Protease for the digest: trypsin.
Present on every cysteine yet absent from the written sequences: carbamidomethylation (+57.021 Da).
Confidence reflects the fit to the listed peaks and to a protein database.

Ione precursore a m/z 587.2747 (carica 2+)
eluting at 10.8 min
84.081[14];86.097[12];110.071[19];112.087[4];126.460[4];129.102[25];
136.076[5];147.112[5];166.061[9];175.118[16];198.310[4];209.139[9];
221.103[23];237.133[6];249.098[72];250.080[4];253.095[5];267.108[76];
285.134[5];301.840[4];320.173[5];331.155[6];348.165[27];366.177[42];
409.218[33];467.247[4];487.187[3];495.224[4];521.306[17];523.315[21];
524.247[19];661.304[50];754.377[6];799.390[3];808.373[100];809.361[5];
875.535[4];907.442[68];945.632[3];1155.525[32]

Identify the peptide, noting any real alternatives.
EHVFHDSFR
How sure: 99%

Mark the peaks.
H immonium 110.071, R-NH3 immonium 112.087, y1 175.118, internal HV-CO 209.139, internal HV 237.133, b2-H2O 249.098, internal HD 253.095, b2 267.108, internal FH 285.134, y5^2+ 331.155, b3-H2O 348.165, b3 366.177, y3 409.218, y4 524.247, y5 661.304, y6 808.373, y7 907.442

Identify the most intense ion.
The ion observed at m/z 808.373 is y6. It represents the last 6 residues (FHDSFR), charge 1+.

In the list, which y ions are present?
y1, y3, y4, y5, y6 and y7.

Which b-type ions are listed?
b2 and b3.